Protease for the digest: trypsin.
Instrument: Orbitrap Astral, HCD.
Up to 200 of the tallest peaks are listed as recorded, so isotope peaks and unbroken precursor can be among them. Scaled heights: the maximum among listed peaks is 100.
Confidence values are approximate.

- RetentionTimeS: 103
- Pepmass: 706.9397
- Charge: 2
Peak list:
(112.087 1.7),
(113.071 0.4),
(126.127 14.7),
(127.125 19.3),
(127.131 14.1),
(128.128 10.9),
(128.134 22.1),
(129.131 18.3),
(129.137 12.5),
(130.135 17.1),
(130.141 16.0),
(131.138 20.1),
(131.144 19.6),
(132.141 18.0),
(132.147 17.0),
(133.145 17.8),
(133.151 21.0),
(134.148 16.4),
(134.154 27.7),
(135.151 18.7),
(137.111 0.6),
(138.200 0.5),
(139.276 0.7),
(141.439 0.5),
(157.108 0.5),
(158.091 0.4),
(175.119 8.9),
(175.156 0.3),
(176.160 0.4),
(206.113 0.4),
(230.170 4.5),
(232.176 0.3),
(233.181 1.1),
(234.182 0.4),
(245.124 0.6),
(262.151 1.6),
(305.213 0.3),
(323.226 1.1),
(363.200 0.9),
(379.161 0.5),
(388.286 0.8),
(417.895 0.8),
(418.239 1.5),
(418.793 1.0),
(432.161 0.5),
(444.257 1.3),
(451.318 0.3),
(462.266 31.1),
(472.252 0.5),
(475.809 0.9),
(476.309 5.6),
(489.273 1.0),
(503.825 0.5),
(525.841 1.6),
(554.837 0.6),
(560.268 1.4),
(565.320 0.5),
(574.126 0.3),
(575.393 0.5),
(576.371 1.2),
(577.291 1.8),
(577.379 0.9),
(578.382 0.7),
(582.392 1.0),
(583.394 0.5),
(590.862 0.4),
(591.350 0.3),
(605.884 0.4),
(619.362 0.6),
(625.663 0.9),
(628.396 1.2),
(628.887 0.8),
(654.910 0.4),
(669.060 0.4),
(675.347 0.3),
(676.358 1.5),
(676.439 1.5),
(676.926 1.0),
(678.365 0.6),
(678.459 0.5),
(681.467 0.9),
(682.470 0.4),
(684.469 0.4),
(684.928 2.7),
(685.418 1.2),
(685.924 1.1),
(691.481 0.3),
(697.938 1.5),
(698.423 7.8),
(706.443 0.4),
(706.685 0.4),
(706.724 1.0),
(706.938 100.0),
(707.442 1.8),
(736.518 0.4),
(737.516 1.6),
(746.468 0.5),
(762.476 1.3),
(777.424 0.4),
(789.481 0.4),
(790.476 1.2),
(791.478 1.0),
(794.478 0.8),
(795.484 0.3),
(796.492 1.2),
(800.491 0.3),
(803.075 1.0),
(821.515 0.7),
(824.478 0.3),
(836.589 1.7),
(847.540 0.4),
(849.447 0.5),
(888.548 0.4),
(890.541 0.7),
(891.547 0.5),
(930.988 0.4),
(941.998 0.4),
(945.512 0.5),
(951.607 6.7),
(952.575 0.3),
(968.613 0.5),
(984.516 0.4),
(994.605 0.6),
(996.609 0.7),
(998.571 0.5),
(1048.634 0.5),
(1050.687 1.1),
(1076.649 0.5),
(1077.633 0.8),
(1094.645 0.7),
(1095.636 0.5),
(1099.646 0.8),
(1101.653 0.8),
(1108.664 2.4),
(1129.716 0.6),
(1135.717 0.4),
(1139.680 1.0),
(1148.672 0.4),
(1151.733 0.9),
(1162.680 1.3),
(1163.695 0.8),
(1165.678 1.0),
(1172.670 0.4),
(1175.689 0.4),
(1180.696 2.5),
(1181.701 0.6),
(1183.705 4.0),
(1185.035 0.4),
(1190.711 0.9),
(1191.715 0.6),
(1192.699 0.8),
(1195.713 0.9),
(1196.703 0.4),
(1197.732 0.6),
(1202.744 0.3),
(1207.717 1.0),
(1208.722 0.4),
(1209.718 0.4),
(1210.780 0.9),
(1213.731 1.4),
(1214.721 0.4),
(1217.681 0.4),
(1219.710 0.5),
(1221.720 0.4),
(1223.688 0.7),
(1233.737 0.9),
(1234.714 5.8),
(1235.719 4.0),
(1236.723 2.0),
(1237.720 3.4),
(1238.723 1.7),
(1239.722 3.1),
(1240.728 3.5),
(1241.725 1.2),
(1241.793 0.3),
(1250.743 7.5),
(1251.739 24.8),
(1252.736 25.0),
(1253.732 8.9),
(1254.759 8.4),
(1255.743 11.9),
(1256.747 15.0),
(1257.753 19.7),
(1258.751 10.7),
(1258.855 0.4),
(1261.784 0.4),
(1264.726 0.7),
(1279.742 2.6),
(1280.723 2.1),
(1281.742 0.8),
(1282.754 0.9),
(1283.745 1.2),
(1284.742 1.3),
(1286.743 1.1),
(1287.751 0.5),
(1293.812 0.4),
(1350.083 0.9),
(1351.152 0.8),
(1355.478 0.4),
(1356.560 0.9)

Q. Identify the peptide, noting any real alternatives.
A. [TMTpro]-K[TMTpro]VDVTSR
Chance of being right: 99%

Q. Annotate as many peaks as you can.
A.
| m/z | ion |
|---|---|
| 175.119 | y1 |
| 262.151 | y2 |
| 363.200 | y3 |
| 462.266 | y4 |
| 577.291 | y5 |
| 676.358 | y6 |
| 737.516 | b1 |
| 836.589 | b2 |
| 951.607 | b3 |
| 1050.687 | b4 |
| 525.841 | b4^2+ |
| 1151.733 | b5 |
| 576.371 | b5^2+ |
| 157.108 | y1-H2O |
| 158.091 | y1-NH3 |
| 245.124 | y2-NH3 |
| 444.257 | y4-H2O |
| 560.268 | y5-NH3 |
| 1221.720 | b6-NH3 |
| 697.938 | precursor-H2O^2+ |
| 698.423 | precursor-NH3^2+ |
| 706.938 | precursor^2+ |
| 112.087 | imm(R-NH3) |
| 305.213 | intact tag |
| 126.127 | reporter |
| 127.125 | reporter |
| 127.131 | reporter |
| 128.128 | reporter |
| 128.134 | reporter |
| 129.131 | reporter |
| 129.137 | reporter |
| 130.135 | reporter |
| 130.141 | reporter |
| 131.138 | reporter |
| 131.144 | reporter |
| 132.141 | reporter |
| 132.147 | reporter |
| 133.145 | reporter |
| 133.151 | reporter |
| 134.148 | reporter |
| 134.154 | reporter |
| 135.151 | reporter |
| 707.442 | precursor^2+ M+1 |

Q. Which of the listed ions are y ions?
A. y1, y2, y3, y4, y5 and y6.

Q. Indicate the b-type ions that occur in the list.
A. b1, b2, b3, b4 and b5.